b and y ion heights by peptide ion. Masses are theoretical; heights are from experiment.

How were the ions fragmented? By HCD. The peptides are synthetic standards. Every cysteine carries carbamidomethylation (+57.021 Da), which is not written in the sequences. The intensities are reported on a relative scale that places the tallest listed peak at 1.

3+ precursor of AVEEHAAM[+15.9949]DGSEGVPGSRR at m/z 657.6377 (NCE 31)
703.328	1.00 (y14^2)
501.260	0.97 (y10^2)
900.900	0.89 (y17^2)
771.858	0.86 (y15^2)
667.810	0.72 (y13^2)
286.667	0.47 (y5^2)
572.326	0.44 (y5)
836.379	0.42 (y16^2)
171.113	0.39 (b2)
364.712	0.31 (y7^2)
566.257	0.28 (b5)
637.294	0.28 (b6)
300.155	0.17 (b3)
632.291	0.14 (y12^2)
970.393	0.14 (b9)
175.119	0.11 (y1)
558.773	0.11 (y11^2)
708.331	0.08 (b7)
1300.511	0.08 (b13)
429.198	0.06 (b4)
650.759	0.06 (b13^2)
728.416	0.06 (y7)
1001.512	0.06 (y10)
1243.490	0.06 (b12)
1399.579	0.06 (b14)
898.897	0.03 (b18^2)
1027.415	0.03 (b10)

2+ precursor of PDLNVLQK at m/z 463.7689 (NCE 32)
829.478	1.00 (y7)
213.087	0.95 (b2)
714.451	0.58 (y6)
539.282	0.51 (b5)
388.255	0.48 (y3)
440.214	0.46 (b4)
275.171	0.35 (y2)
147.113	0.34 (y1)
601.367	0.34 (y5)
326.171	0.26 (b3)
487.324	0.18 (y4)
652.366	0.10 (b6)
780.425	0.02 (b7)

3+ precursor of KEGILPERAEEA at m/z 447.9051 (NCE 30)
428.250	1.00 (b4)
801.374	0.58 (y7)
401.190	0.56 (y7^2)
626.830	0.34 (b11^2)
562.309	0.33 (b10^2)
541.334	0.32 (b5)
258.145	0.22 (b2)
704.321	0.12 (y6)
575.278	0.07 (y5)
462.269	0.04 (b8^2)
315.166	0.03 (b3)
497.788	0.03 (b9^2)
219.098	0.02 (y2)

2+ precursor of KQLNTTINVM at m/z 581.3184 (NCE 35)
913.510	1.00 (b8)
150.058	0.93 (y1)
686.383	0.62 (b6)
799.467	0.55 (b7)
249.127	0.48 (y2)
370.245	0.21 (b3)
585.336	0.21 (b5)
484.288	0.17 (b4)
506.793	0.14 (b9^2)
257.161	0.10 (b2)
293.171	0.10 (b5^2)
476.254	0.10 (y4)
363.170	0.07 (y3)
1012.579	0.07 (b9)
343.695	0.03 (b6^2)

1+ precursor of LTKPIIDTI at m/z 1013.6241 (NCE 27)
671.397	1.00 (y6)
781.482	0.33 (b7)
799.492	0.30 (y7)
666.455	0.24 (b6)
553.371	0.21 (b5)
882.529	0.15 (b8)
900.540	0.09 (y8)
440.287	0.07 (b4)
343.234	0.05 (b3)
461.261	0.03 (y4)

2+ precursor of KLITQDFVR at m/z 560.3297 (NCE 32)
878.473	1.00 (y7)
765.389	0.74 (y6)
991.557	0.52 (y8)
421.256	0.21 (y3)
664.341	0.16 (y5)
175.119	0.14 (y1)
242.186	0.14 (b2)
355.270	0.14 (b3)
536.283	0.10 (y4)
699.404	0.05 (b6)
274.187	0.02 (y2)
456.318	0.02 (b4)
846.472	0.01 (b7)
945.540	0.01 (b8)

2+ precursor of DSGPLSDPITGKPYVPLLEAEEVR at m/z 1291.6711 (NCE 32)
1414.758	1.00 (y12)
956.033	0.59 (y17^2)
1055.573	0.50 (y9)
1599.874	0.15 (y14)
470.225	0.13 (b5)
1911.059	0.13 (y17)
1234.158	0.12 (y23^2)
1700.922	0.11 (y15)
672.284	0.10 (b7)
603.310	0.08 (y5)
274.187	0.07 (y2)
557.257	0.06 (b6)
882.420	0.06 (b9)
1154.642	0.06 (y10)
1190.642	0.06 (y22^2)
175.119	0.05 (y1)
732.352	0.05 (y6)
983.468	0.05 (b10)
1057.062	0.05 (y19^2)
1162.131	0.05 (y21^2)
1527.769	0.05 (b15)
1542.853	0.05 (y13)
357.140	0.04 (b4)
850.965	0.04 (y15^2)
1013.546	0.04 (y18^2)
403.230	0.03 (y3)
845.436	0.03 (y7)
1040.490	0.03 (b11)
1168.584	0.03 (b12)
1317.705	0.03 (y11)
532.273	0.02 (y4)
769.336	0.02 (b8)
771.930	0.02 (y13^2)
1814.006	0.02 (y16)

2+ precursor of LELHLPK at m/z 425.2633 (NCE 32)
244.166	1.00 (y2)
493.277	0.89 (b4)
607.393	0.70 (y5)
243.134	0.67 (b2)
736.435	0.59 (y6)
357.250	0.47 (y3)
147.113	0.34 (y1)
494.309	0.26 (y4)
606.361	0.22 (b5)
304.200	0.18 (y5^2)
247.658	0.09 (y4^2)

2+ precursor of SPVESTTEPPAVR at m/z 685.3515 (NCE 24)
539.330	1.00 (y5)
957.500	0.43 (y9)
413.203	0.40 (b4)
1086.543	0.35 (y10)
769.420	0.27 (y7)
284.160	0.25 (b3)
831.373	0.25 (b8)
668.373	0.22 (y6)
870.468	0.22 (y8)
185.092	0.15 (b2)
641.836	0.15 (y12^2)
500.235	0.12 (b5)
1185.611	0.10 (y11)
175.119	0.05 (y1)
385.214	0.05 (y7^2)
442.277	0.05 (y4)
601.283	0.05 (b6)
702.330	0.05 (b7)
593.309	0.02 (y11^2)

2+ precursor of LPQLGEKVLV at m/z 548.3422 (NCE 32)
491.800	1.00 (y9^2)
433.261	0.41 (b8^2)
231.170	0.38 (y2)
865.514	0.34 (b8)
339.203	0.31 (b3)
644.398	0.27 (y6)
757.482	0.27 (y7)
638.351	0.23 (b6)
766.446	0.22 (b7)
211.144	0.16 (b2)
885.540	0.14 (y8)
118.086	0.13 (y1)
452.287	0.12 (b4)
383.727	0.09 (b7^2)
982.593	0.09 (y9)
489.803	0.08 (b9^2)
509.308	0.07 (b5)
458.334	0.06 (y4)
978.598	0.06 (b9)
587.376	0.03 (y5)
443.274	0.02 (y8^2)
330.239	0.01 (y3)

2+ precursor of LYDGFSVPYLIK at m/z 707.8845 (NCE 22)
633.397	1.00 (y5)
1138.614	0.83 (y10)
819.497	0.50 (y7)
277.155	0.39 (b2)
732.465	0.27 (y6)
782.372	0.26 (b7)
1023.587	0.25 (y9)
392.182	0.21 (b3)
596.271	0.13 (b5)
966.566	0.12 (y8)
147.113	0.10 (y1)
651.342	0.09 (y11^2)
683.304	0.09 (b6)
260.197	0.06 (y2)
449.203	0.06 (b4)
1301.678	0.06 (y11)
1268.656	0.05 (b11)
373.281	0.04 (y3)
1155.572	0.03 (b10)
536.344	0.02 (y4)
1042.488	0.02 (b9)
569.811	0.01 (y10^2)